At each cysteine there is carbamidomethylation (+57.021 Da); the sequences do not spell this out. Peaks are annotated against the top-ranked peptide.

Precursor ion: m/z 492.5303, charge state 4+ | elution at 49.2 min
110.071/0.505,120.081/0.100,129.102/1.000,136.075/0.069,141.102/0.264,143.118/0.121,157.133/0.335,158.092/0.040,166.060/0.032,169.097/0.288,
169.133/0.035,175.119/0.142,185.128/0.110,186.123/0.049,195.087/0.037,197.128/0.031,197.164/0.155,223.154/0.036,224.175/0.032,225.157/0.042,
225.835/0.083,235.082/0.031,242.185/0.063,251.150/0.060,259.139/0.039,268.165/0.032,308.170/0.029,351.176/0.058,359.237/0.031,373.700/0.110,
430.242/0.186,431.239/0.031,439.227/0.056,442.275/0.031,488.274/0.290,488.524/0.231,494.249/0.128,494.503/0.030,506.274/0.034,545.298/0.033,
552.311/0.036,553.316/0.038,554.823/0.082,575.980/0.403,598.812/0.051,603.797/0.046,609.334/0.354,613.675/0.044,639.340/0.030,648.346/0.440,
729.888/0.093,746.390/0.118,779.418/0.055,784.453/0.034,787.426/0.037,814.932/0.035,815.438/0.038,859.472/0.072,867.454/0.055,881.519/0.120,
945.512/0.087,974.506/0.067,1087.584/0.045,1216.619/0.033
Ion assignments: [(110.071, "immonium H"), (575.980, "y_16+++"), (609.334, "y_5"), (488.274, "precursor-NH3++++"), (169.097, "internal-PA"), (141.102, "internal-PA-CO"), (488.524, "precursor-NH3++++ isotope"), (430.242, "y_7++"), (175.119, "y_1"), (746.390, "y_6"), (373.700, "y_6++"), (729.888, "y_13++"), (554.823, "b_11++"), (859.472, "y_7"), (136.075, "immonium Y"), (974.506, "y_8"), (242.185, "b_2"), (251.150, "internal-LH"), (439.227, "y_3"), (779.418, "y_14++"), (186.123, "internal-GK"), (1087.584, "y_9"), (613.675, "y_17+++"), (225.157, "b_2-NH3"), (158.092, "y_1-NH3"), (259.139, "y_2-NH3"), (815.438, "y_15++ isotope"), (195.087, "internal-HG"), (552.311, "y_4"), (223.154, "internal-LH-CO"), (814.932, "y_15++"), (1216.619, "y_10"), (268.165, "internal-PAV"), (224.175, "b_2-H2O"), (197.128, "b_4-NH3++"), (308.170, "internal-LHG")]
Best candidate: KIPAVGGKELDLHGLYTR
Probability correct: 0.99
Other contenders: nothing close
Modifications: none; Theoretical neutral mass: 1966.1000 Da; Error: -4.0 ppm; Share of listed intensity explained: 55%; Protein match: AT-rich interactive domain-containing protein 2 (ARID2, Q68CP9); Location: 36-53; Taxon: Homo sapiens; Stretches of unproven order: G6-K8, Y16-T17

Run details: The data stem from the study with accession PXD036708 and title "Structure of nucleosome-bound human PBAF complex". This one is from Homo sapiens. The sample: strain: Expi293F; material: purified recombinant PBAF complex bound to acetylated nucleosome; treatment: DSS cross-linking with ADP-BeF3. The digest was prepared with trypsin. Precursors were fragmented using HCD; instrument: Q Exactive.